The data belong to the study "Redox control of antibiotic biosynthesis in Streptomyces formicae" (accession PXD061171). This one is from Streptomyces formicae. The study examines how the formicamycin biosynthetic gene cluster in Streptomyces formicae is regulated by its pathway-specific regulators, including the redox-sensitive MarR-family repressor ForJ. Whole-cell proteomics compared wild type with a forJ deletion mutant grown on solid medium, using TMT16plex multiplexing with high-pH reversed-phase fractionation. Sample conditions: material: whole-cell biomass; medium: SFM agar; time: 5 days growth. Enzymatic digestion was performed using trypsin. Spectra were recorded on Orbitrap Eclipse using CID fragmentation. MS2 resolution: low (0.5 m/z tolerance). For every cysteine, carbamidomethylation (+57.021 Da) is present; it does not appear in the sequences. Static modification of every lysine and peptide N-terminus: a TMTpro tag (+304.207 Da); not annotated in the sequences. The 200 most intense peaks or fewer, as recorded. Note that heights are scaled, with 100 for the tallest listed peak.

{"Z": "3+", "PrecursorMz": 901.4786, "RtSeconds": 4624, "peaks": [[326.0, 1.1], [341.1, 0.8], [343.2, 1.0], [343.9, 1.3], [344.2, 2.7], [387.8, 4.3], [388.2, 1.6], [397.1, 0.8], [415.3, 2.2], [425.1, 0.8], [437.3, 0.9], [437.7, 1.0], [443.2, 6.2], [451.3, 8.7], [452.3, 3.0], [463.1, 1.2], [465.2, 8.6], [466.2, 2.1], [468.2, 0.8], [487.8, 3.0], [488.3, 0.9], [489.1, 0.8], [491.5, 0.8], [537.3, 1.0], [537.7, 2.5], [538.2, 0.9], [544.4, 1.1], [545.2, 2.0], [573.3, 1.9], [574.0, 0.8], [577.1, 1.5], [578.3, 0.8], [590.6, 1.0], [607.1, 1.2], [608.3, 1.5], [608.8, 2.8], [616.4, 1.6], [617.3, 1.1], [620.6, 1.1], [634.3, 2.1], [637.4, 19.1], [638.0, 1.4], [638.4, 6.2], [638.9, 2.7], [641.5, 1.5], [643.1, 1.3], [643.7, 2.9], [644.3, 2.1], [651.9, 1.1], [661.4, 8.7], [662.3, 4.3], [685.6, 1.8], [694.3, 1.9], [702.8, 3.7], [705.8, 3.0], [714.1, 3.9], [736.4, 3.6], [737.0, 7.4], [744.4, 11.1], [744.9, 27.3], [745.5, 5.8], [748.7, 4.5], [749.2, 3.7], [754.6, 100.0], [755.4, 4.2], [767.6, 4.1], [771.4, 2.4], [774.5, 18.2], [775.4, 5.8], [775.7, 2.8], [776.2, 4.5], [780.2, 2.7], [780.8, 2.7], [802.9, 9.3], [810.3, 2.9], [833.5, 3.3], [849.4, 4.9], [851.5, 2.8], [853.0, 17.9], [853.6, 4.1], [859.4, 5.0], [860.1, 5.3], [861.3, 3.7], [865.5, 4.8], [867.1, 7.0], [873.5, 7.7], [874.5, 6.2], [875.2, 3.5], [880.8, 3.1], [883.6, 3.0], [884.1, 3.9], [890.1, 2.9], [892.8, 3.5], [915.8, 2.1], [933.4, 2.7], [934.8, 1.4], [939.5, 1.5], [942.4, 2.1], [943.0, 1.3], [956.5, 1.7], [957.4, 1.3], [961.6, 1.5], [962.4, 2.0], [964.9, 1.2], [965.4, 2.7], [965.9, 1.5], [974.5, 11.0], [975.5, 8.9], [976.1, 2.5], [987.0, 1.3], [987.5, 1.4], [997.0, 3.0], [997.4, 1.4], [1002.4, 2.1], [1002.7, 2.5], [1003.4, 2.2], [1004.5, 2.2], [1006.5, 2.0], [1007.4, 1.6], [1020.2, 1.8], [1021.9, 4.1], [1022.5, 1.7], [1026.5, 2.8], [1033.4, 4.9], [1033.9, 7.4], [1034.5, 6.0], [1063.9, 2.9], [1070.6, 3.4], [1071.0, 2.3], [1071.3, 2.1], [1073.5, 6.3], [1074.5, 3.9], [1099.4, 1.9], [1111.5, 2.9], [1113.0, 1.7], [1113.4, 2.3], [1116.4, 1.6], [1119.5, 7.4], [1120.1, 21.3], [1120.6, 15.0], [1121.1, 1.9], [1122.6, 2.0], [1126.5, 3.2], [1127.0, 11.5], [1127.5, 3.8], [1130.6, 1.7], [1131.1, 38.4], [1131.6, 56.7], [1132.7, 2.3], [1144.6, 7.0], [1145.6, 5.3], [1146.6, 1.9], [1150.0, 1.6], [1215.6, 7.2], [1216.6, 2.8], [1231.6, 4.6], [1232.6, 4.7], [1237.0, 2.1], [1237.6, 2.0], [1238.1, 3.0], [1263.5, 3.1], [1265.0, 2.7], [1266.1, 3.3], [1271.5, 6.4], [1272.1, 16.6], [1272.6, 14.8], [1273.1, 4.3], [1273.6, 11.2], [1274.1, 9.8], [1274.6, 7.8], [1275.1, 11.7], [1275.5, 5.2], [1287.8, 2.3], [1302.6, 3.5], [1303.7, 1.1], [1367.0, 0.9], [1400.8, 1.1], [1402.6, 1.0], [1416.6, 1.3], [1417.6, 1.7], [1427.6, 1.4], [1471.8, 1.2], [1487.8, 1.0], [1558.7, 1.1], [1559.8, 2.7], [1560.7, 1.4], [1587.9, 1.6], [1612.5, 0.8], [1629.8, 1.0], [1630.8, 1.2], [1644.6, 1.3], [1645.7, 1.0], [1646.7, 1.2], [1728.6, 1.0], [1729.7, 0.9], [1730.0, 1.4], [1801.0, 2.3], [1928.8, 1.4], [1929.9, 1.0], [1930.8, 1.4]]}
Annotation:
mz,ion
451.3,y1 +K
637.4,y2 +W
974.5,y5 +AEH
1073.5,y6 +V
1144.6,y7 +A
1215.6,y8 +A
736.4,y11²⁺ +ANA
1071.0,y17²⁺
1120.1,y18²⁺ +P
465.2,b1 +C
661.4,b3 +PV
873.5,b5 +LV
1231.6,b8 +END
1302.6,b9 +A
744.9,b11²⁺ +NA
1127.0,b18²⁺
774.5,y3 or b4
466.2,b1 isotope
662.3,b3 isotope
1074.5,y6 isotope
1145.6,y7 isotope
1216.6,y8 isotope
1303.7,b9 isotope
Putative peptide: CPVLVENDANAAAVAEHWK
Estimated probability: 0.99
Close rivals: n/a
PTMs: only the fixed ones
Theoretical neutral mass: 2701.4143 Da
Bond coverage: 12 of 18
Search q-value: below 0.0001
Observed mass: 2701.414 Da